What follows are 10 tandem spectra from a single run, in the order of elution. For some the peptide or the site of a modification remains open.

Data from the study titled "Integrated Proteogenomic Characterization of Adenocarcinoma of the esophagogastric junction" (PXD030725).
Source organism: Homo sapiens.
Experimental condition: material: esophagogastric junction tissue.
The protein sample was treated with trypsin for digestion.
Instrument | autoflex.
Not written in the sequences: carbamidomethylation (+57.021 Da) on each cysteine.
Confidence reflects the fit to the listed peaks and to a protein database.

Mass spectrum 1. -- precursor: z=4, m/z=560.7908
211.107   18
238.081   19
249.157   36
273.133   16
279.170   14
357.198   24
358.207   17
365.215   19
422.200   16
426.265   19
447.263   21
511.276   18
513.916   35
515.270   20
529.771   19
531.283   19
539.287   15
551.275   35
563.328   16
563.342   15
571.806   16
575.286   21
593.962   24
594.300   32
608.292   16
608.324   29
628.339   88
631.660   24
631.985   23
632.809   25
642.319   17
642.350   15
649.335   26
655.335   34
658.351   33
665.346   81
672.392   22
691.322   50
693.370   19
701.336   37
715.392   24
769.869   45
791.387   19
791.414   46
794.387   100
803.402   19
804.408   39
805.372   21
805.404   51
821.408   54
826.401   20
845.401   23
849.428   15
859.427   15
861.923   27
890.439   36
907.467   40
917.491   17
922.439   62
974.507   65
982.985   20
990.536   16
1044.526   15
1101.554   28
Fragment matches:
mz,ion
511.276,y4
608.324,y5 +P
665.346,y6 +G
794.387,y7 +E
907.467,y8 +L
1044.526,y9 +H
1101.554,y10 +G
551.275,y10(2+)
632.809,y11(2+) +Y
701.336,y12(2+) +H
769.869,y13(2+) +H
826.401,y14(2+) +L
861.923,y15(2+) +A
890.439,y16(2+) +G
593.962,y16(3+)
631.660,y17(3+) +L
655.335,y18(3+) +A
249.157,a2
594.300,y16(3+)+i
Putative peptide: YLALGALHHYGHLEGPHQAR, 0.99
Share of listed intensity explained: 37%
Order taken from the database: Y1-L2, H17-R20

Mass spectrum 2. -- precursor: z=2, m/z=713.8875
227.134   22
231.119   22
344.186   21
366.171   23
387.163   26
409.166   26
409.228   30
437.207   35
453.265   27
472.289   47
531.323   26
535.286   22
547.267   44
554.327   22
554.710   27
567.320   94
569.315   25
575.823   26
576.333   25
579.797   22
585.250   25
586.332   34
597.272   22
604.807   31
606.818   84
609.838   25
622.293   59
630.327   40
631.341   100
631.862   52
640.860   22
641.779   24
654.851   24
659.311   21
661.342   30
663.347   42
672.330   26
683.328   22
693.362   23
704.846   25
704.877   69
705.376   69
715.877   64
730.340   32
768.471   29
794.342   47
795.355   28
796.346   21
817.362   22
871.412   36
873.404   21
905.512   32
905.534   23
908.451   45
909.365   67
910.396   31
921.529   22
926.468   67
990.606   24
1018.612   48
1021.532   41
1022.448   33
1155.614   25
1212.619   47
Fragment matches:
mz,ion
409.166,y3 +DQF
659.311,y5 +HI
730.340,y6 +A
926.468,y8 +PV
1155.614,y10 +TK
1212.619,y11 +G
606.818,y11(2+)
663.347,y12(2+) +I
768.471,b8
905.512,b9 +H
453.265,b9(2+)
1018.612,b10 +I
567.320,b11(2+) +D
631.341,b12(2+) +Q
908.451,y8-18
569.315,y10-18(2+)
654.851,y12-17(2+)
990.606,a10
704.877,parent-18(2+)
705.376,parent-17(2+)
Putative peptide: TIGTKPVAHIDQF, 0.99
Share of listed intensity explained: 41%
Order taken from the database: T4-K5, P6-V7

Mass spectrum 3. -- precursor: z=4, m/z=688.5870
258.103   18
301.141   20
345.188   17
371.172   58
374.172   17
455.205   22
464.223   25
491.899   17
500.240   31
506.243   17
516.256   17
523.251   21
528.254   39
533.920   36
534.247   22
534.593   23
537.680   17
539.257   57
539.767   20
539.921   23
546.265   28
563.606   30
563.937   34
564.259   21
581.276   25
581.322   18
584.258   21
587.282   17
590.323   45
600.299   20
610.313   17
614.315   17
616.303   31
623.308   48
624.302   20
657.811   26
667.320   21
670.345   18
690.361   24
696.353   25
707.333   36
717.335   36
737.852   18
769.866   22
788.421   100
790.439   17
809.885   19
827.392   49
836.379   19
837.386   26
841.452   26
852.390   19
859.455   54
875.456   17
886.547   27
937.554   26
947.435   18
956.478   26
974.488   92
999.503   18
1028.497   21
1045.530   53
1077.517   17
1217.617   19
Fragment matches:
mz,ion
590.323,y6
788.421,y8 +TP
859.455,y9 +A
974.488,y10 +D
1045.530,y11 +A
1217.617,y13 +TA
371.172,b4
836.379,b9
1077.517,b12 +LGA
539.257,b12(2+)
623.308,b14(2+) +PA
717.335,b16(2+) +ST
670.345,y7-17
841.452,y9-18
956.478,y10-18
1028.497,y11-17
600.299,y13-18(2+)
657.811,b15-18(2+)
Putative peptide: PAMAPGSSHLGAPASTTTAADATPSGSLAR, 0.90
Share of listed intensity explained: 41%
Order taken from the database: P1-A4, P5-H9, L10-A12, P13-A14, S15-T16, T18-A19, T23-P24, S25-R30

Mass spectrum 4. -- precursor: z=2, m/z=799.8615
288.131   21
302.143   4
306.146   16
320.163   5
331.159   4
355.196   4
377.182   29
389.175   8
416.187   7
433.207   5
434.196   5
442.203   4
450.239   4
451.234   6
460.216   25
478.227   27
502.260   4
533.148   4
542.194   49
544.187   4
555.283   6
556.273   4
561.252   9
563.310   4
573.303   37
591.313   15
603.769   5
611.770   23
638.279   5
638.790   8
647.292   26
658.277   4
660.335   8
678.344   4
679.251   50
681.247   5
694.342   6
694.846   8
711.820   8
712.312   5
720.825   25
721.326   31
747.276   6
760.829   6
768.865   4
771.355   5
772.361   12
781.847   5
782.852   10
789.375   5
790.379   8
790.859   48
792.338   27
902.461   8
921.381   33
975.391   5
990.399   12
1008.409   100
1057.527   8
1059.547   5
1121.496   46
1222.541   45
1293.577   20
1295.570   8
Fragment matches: no ion series assigned
Putative peptide: unidentified

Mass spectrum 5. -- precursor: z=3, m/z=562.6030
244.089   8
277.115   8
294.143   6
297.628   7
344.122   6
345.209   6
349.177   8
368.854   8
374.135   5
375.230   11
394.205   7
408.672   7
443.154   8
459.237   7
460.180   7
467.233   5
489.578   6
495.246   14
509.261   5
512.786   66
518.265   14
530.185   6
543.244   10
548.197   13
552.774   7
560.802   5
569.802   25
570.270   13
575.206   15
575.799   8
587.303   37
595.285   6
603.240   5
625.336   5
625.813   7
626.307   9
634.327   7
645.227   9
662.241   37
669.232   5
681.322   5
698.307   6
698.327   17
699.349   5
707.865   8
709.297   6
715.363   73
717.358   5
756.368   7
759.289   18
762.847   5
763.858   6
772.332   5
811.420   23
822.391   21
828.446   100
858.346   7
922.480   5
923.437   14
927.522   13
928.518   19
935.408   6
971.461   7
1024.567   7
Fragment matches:
mz,ion
587.303,y4
715.363,y5 +Q
828.446,y6 +L
927.522,y7 +V
1024.567,y8 +P
512.786,y8(2+)
569.802,y9(2+) +N
634.327,y10(2+) +E
707.865,y11(2+) +F
548.197,b5
662.241,b6 +N
759.289,b7 +P
858.346,b8 +V
570.270,y4-17
698.327,y5-17
811.420,y6-17
625.813,y10-17(2+)
699.349,y11-17(2+)
530.185,b5-18
244.089,a3
277.115,FE internal
Putative peptide: SD[Dehydrated]SFENPVLQQHFR, 0.35; or S[Dehydrated]DSFENPVLQQHFR, 0.25; or SDS[Dehydrated]FENPVLQQHFR, 0.25
Positional isomers that this scan does not fully resolve.

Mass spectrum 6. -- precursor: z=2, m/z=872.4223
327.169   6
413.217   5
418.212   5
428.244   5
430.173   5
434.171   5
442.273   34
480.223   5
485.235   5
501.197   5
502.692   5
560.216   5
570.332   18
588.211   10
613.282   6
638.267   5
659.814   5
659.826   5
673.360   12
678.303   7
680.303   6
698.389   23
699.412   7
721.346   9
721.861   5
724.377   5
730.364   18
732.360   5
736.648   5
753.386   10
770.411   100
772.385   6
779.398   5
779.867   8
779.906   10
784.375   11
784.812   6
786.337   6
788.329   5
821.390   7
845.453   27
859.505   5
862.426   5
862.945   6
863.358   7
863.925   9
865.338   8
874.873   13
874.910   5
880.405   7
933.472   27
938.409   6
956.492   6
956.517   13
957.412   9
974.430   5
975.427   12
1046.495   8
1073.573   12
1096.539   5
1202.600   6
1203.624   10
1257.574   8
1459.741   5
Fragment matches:
mz,ion
442.273,y4
570.332,y5 +Q
698.389,y6 +Q
845.453,y7 +F
1073.573,y9 +DL
1202.600,y10 +E
1459.741,y12 +QQ[Deamidated]
730.364,y12(2+)
779.906,y13(2+) +V
413.217,b4
786.337,b7 +Q[Deamidated]ED
1046.495,b9 +LF
721.346,y12-18(2+)
721.861,y12-17(2+)
863.925,parent-17(2+)
Putative peptide: NAVQQ[Deamidated]EDLFQQPGLR, 0.70; or NAVQ[Deamidated]QEDLFQQPGLR, 0.10; or N[Deamidated]AVQQEDLFQQPGLR, 0.05
Positional isomers that this scan does not fully resolve.

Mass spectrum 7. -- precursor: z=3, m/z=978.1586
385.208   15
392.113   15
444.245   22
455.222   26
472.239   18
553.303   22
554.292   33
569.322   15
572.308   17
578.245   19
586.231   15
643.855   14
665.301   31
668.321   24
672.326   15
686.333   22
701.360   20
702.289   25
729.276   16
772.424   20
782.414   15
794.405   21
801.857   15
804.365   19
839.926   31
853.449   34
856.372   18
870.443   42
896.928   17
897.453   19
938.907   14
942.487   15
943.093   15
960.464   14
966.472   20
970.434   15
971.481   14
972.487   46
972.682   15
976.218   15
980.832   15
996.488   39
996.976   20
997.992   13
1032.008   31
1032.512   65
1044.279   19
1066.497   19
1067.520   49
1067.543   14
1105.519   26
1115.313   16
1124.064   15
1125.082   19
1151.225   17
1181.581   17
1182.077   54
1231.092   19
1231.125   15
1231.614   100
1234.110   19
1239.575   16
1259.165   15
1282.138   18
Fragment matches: no ion series assigned
Putative peptide: no reliable match

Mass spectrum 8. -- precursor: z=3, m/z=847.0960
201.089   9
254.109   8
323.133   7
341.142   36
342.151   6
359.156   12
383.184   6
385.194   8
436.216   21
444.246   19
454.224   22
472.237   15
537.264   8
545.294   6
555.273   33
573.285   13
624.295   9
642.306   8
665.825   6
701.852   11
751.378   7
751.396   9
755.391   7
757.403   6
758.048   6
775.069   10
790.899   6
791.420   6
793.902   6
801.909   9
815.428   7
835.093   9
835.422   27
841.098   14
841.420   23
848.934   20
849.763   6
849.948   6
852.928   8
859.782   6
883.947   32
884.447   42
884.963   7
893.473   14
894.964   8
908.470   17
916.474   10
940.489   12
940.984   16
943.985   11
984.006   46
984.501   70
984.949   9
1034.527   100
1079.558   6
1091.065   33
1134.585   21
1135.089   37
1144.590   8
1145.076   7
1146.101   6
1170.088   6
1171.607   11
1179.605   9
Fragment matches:
mz,ion
1144.590,y10
883.947,y16(2+)
940.489,y17(2+) +L
984.006,y18(2+) +S
1034.527,y19(2+) +T
1091.065,y20(2+) +L
1134.585,y21(2+) +S
1170.088,y22(2+) +A
201.089,b2 +EA
359.156,b4 +AS
472.237,b5 +L
573.285,b6 +T
1179.605,b23(2+)
254.109,b3-18
341.142,b4-18
454.224,b5-18
555.273,b6-18
642.306,b7-18
755.391,b8-18
852.928,b17-17(2+)
1135.089,b22-18(2+)
444.246,a5
545.294,a6
841.098,parent-18(3+)
841.420,parent-17(3+)
884.447,y16(2+)+i
940.984,y17(2+)+i
984.501,y18(2+)+i
Putative peptide: EAASLTSLADSVHLQTPLHMAIAY, 0.90
Share of listed intensity explained: 67%
Order taken from the database: E1-A2, A9-L14, Q15-A23

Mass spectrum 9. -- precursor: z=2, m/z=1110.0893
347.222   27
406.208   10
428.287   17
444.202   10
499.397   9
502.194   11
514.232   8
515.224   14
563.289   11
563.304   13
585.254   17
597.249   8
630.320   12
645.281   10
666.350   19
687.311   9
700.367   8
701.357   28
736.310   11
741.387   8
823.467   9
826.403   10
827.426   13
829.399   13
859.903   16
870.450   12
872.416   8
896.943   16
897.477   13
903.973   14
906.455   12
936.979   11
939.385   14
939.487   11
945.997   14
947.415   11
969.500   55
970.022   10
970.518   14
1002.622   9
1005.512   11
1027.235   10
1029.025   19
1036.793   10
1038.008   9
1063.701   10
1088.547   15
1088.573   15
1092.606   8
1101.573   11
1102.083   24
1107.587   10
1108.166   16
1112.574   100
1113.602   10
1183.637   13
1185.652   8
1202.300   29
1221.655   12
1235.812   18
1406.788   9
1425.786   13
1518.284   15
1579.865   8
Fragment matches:
mz,ion
347.222,y3 +TVK
563.304,y5 +SE
700.367,y6 +H
829.399,y7 +E
1112.574,y10 +LGL
1183.637,y11 +A
870.450,y15(2+)
969.500,y17(2+) +PT
666.350,b6
1107.587,b10
936.979,b17(2+)
1406.788,y13-18
1101.573,parent-17(2+)
514.232,PTWE internal
1102.083,parent-17(2+)+i
Putative peptide: [Delta:H(2)C(2)]-ALAPTWEQLALGLEHSETVK, 0.40

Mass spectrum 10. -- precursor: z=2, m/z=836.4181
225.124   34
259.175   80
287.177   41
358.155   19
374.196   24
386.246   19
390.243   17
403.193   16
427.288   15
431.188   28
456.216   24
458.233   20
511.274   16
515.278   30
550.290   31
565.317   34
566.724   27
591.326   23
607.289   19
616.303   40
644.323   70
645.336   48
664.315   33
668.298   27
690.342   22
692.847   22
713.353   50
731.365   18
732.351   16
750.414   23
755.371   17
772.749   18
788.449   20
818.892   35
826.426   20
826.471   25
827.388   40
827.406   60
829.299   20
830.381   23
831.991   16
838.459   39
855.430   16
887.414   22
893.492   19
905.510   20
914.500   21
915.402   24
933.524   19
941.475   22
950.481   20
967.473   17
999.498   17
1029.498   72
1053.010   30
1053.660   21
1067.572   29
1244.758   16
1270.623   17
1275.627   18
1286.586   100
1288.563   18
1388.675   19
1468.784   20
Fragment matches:
mz,ion
550.290,y4
941.475,y7 +IYD
1286.586,y10 +EES
287.177,b2 +[Delta:H(2)C(2)]-IF
386.246,b3 +V
515.278,b4 +E
644.323,b5 +E
731.365,b6 +S
713.353,b6-18
826.426,b7-18
827.406,parent-18(2+)
Putative peptide: [Delta:H(2)C(2)]-IFVEESIYDEFVR, 0.90
Share of listed intensity explained: 26%
Order taken from the database: I1-F2, I7-D9, E10-R13